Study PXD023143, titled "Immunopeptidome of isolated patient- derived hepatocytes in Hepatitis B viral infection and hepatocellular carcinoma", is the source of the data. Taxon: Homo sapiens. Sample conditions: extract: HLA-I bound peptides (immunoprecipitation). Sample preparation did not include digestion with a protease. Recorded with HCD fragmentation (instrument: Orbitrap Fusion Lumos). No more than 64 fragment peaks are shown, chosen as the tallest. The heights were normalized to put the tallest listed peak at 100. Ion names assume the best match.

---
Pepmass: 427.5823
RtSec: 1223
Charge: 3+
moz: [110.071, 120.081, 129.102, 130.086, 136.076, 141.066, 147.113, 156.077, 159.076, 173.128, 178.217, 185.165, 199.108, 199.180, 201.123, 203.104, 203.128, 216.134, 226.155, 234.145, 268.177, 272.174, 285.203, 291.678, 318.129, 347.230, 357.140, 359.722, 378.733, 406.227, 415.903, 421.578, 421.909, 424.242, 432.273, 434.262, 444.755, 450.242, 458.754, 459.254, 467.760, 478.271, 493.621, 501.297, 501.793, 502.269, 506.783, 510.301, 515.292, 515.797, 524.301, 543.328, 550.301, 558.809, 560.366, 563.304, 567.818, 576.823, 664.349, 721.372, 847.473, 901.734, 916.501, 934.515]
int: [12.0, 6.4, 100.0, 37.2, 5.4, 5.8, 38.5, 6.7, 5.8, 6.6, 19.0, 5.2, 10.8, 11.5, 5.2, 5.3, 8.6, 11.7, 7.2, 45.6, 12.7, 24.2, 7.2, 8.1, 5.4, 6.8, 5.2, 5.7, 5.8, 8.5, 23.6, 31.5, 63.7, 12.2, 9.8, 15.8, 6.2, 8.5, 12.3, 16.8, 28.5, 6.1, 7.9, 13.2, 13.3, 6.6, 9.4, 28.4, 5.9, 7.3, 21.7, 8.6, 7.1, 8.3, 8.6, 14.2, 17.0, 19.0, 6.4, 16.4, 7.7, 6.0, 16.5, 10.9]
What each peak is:
| m/z | ion |
|---|---|
| 147.113 | y1 +K |
| 234.145 | y2 +S |
| 347.230 | y3 +I |
| 434.262 | y4 +S |
| 563.304 | y5 +E |
| 664.349 | y6 +T |
| 721.372 | y7 +G |
| 576.823 | y10++ +RFK |
| 285.203 | b2 +KR |
| 432.273 | b3 +F |
| 560.366 | b4 +K |
| 359.722 | b6++ +GT |
| 847.473 | b7 +E |
| 424.242 | b7++ |
| 934.515 | b8 +S |
| 467.760 | b8++ |
| 524.301 | b9++ +I |
| 567.818 | b10++ +S |
| 129.102 | y1-H2O |
| 130.086 | y1-NH3 |
| 216.134 | y2-H2O |
| 268.177 | b2-NH3 |
| 272.174 | b4-NH3++ |
| 916.501 | b8-H2O |
| 458.754 | b8-H2O++ |
| 515.292 | b9-H2O++ |
| 558.809 | b10-H2O++ |
| 421.578 | precursor-H2O+++ |
| 421.909 | precursor-NH3+++ |
| 141.066 | GT-H2O internal |
| 159.076 | GT internal |
| 173.128 | SI-CO internal |
| 201.123 | SI internal |
| 318.129 | TES internal |
| 120.081 | imm F |
| 515.797 | b9-H2O++ isotope |
Sequences that fit: {"KRFKGTESISK": "99%"}
Formula: C56H97N17O17
Calculated mass: 1279.7248 Da
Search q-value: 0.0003
Organism: Homo sapiens
Precursor neutral mass: 1279.725 Da